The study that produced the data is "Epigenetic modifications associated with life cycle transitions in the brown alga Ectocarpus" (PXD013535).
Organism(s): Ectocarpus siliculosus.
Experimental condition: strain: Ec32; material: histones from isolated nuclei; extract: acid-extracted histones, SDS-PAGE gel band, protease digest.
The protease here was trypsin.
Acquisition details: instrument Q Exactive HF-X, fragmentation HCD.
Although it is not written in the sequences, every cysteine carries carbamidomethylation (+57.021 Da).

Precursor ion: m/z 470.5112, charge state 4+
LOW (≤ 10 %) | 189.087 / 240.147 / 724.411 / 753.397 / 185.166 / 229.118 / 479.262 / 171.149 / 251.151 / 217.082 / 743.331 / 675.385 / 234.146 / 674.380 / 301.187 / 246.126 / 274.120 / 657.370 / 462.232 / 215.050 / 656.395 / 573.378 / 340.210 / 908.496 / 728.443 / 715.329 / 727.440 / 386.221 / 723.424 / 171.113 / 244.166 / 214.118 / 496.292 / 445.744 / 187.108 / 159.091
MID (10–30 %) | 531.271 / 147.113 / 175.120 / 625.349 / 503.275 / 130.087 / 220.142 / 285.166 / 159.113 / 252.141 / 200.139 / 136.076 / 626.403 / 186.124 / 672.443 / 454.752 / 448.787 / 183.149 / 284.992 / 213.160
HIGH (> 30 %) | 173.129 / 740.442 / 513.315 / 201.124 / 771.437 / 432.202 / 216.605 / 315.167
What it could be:
* RQM(+15.99)VVDIIHPGVANVSK (0.99)
PTMs: oxidation on M3; Monoisotopic mass: 1878.0146 Da; Precursor mass error: +0.6 ppm; Intensity explained: 28%; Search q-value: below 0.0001; Source protein: 40S ribosomal protein S24 (Esi_0002_0192, D7FQ68); Taxon: Ectocarpus siliculosus
Fragment matches: y8 771.437, b3 432.202, b3^2 216.605, b4 531.271, y1 147.113, y12^2 625.349, a4 503.275, y1-NH3 130.087, b2 285.166, y9^2 454.752, y14^2 724.411, DIIH internal 479.262, y2 234.146, y7 674.380, y9 908.496, y8^2 386.221, y9-H2O^2 445.744